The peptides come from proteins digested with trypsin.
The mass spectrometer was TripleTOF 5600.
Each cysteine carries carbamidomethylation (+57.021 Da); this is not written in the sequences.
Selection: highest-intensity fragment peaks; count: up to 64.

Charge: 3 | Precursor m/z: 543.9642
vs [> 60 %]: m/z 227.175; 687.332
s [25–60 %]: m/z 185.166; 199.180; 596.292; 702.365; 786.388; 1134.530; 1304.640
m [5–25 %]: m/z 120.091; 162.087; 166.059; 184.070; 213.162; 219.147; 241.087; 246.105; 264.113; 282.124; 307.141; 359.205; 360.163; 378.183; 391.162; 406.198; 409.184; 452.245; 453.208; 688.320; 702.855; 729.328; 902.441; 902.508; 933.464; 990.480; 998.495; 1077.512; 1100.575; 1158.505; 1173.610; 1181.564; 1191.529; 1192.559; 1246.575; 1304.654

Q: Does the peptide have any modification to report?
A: No, nothing to report.

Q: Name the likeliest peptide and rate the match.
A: LLVLGGSGFVGSHVCK
Assignment confidence: 99%
Alternatives: -

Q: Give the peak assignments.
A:
ion	m/z
a2	199.180
b2	227.175
y2	307.141
y12²⁺	596.292
y6	687.332
y14²⁺	702.365
y7	786.388
y8	933.464
y9	990.480
y10	1077.512
y11	1134.530
y13	1304.640